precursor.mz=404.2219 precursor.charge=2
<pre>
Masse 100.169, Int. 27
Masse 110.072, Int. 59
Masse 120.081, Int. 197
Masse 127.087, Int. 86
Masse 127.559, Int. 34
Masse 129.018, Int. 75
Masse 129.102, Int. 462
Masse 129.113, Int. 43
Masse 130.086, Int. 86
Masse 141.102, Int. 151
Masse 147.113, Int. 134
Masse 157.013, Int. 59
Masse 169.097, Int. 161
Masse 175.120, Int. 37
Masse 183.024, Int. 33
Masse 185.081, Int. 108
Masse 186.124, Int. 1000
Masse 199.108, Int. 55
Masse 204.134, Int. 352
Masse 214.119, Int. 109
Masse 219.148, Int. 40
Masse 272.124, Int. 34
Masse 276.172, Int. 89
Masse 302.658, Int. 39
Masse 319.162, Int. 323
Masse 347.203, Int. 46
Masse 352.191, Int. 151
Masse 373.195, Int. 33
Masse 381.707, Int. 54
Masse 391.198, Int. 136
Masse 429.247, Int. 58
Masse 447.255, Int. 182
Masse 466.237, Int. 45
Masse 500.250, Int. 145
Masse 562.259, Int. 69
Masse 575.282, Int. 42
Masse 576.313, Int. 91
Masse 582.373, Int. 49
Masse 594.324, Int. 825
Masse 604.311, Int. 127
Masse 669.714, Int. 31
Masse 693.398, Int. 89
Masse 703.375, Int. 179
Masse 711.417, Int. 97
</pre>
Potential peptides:
  NVFKDGK (high)
Calculated monoisotopic mass: 806.4287 Da; Error: +0.7 ppm; Matched intensity: 70%; Neutral mass: 806.429 Da; Order taken from the database: none
Matched peaks:
a2: 186.12
y5: 594.32
y1-H2O: 129.10
y2: 204.13
y3: 319.16
imm. F: 120.08
y4: 447.26
int(FKD): 391.20
y1: 147.11
b5: 604.31
b2: 214.12
y5-H2O: 576.31
int(FK): 276.17
y6: 693.40
y1-NH3: 130.09
y4-H2O: 429.25
y6^2: 347.20
b5^2: 302.66

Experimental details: Organism: Saccharomyces cerevisiae. Sample details: material: mitochondria. The digestion used trypsin. The experiment used Orbitrap Exploris 480 as its mass spectrometer.